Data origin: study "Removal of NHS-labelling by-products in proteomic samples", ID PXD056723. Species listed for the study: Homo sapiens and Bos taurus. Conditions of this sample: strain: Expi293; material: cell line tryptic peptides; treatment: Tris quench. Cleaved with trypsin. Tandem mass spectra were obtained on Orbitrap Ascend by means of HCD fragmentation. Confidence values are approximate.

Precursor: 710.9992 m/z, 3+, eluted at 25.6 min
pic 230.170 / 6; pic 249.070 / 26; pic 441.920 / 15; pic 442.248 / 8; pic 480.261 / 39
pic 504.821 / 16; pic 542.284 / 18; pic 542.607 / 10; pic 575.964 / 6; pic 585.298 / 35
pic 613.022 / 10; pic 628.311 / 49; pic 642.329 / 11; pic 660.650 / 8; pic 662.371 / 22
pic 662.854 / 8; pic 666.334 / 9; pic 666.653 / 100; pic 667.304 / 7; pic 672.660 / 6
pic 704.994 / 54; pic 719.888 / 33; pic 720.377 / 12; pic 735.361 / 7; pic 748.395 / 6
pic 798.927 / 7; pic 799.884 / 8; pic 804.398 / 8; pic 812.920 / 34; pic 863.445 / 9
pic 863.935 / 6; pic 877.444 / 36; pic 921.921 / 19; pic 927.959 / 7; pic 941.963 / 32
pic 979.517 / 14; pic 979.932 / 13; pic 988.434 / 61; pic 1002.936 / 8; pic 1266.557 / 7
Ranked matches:
  (+304.21)-K(+304.21)RDAEDDGEEEDD (0.99)
PTMs: a TMTpro tag on the N-terminus and a TMTpro tag on K1 | Chemical formula: C73[13C]14H137N19[15N]4O38 | Calculated monoisotopic mass: 2129.9846 Da | Backbone bonds with an ion: 7 of 12 | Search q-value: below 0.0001
Ion assignments:
y2+	249.070
b3++	504.821
b6++	662.371
precursor-H2O+++	704.994
b7++	719.888
b8++	748.395
b9-NH3++	804.398
b9++	812.920
b10++	877.444
b11++	941.963